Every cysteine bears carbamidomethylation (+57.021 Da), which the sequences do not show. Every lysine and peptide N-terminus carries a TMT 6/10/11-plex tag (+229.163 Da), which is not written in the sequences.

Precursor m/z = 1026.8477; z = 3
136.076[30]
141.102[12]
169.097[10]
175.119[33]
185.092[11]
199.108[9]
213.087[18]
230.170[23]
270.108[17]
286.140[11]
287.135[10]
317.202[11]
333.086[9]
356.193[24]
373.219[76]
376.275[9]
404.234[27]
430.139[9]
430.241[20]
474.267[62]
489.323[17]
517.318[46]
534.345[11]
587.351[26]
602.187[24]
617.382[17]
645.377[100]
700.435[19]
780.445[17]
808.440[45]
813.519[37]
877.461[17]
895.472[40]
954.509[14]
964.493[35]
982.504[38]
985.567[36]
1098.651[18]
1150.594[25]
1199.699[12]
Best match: SSLQYSSPAPDGCGDQTLGDLLLTPTR (high)
Mods: only the fixed ones | Elemental formula: C128[13C]4H213N34[15N]O47S | Theoretical neutral mass: 3077.5178 Da | Precursor error: +1.1 ppm | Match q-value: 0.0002 | Neutral mass: 3077.521 Da | Residues the ladder does not order: P8-A9, P10-Q16, G19-D20, P25-T26
Assigned peaks:
175.119	y1
373.219	y3
474.267	y4
587.351	y5
700.435	y6
813.519	y7
985.567	y9
1098.651	y10
1199.699	y11
317.202	b1
404.234	b2
517.318	b3
645.377	b4
808.440	b5
895.472	b6
982.504	b7
1150.594	b9
356.193	y3-NH3
877.461	b6-H2O
964.493	b7-H2O
489.323	a3
617.382	a4
780.445	a5
954.509	a7
141.102	int PA-CO
169.097	int PA
185.092	int SP
199.108	int TP
213.087	int PD
270.108	int PDG
286.140	int LGD
333.086	int DGC
430.139	int PDGC
602.187	int PDGCGD
136.076	immonium Y
230.170	whole tag

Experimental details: The sample under study is from Homo sapiens. Methanol/chloroform precipitation, urea lysis, LysC/trypsin digestion, C18 SepPak desalting, TMT labelling, pooling, high-pH reversed-phase fractionation (8 fractions); Q Exactive HF. Conditions of this sample: run type: fraction series; material: cells; fraction: 4. The protease used was trypsin. Setup: Q Exactive HF, HCD.